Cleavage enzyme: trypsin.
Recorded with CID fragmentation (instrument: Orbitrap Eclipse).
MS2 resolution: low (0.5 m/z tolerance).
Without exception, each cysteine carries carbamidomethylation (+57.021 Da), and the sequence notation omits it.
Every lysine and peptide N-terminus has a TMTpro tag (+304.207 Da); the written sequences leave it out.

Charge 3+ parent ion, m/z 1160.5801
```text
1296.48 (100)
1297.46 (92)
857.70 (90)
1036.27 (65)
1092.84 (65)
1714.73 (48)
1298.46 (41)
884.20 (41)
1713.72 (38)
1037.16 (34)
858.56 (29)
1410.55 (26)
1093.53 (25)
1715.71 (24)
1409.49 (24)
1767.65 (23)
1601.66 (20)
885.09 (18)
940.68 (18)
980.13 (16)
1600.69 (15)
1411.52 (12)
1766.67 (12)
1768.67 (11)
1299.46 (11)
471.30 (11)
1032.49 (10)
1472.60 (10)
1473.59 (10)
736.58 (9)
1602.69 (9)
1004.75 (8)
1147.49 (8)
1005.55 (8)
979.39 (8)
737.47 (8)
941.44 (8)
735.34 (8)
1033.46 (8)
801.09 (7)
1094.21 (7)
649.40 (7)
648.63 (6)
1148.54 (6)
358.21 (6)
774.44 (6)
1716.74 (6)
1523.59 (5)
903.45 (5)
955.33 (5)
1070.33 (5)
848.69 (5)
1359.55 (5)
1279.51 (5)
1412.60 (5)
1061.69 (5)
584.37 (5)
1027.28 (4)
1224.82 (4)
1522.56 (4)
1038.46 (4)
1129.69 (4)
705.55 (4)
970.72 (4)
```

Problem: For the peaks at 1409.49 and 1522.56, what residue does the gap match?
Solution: The distance between the peaks is 113.07, which fits the residue mass of leucine or isoleucine (L/I), 113.08.

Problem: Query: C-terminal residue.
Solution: R (arginine).

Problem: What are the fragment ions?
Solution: 735.34: y6 | 955.33: y8 | 1070.33: y9 | 1296.48: y11 | 648.63: y11 2+ | 1409.49: y12 | 1522.56: y13 | 1766.67: y15 | 884.20: y15 2+ | 940.68: y16 2+ | 1004.75: y17 2+ | 1224.82: y21 2+ | 1410.55: y24 2+ | 1523.59: y26 2+ | 774.44: b4 | 903.45: b5 | 1032.49: b6 | 1147.49: b7 | 1359.55: b9 | 1472.60: b10 | 1600.69: b11 | 1713.72: b12 | 979.39: b14 2+ | 1036.27: b15 2+ | 1092.84: b16 2+ | 1033.46: b6 isotope | 1148.54: b7 isotope | 1297.46: y11 isotope | 1473.59: b10 isotope | 1714.73: b12 isotope

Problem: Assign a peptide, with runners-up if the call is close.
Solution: EVQLEEDPDLQLPFLLPEDGYSCDVVR - firm, 99%

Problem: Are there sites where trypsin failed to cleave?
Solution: No missed cleavages.

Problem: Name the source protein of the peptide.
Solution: Afadin (AFDN, P55196), residues 920 to 946.

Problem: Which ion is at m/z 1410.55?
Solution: m/z: 1410.55 | Ion: y24 2+ | Description: the last 24 residues (LEEDPDLQLPFLLPEDGYSCDVVR), charge 2+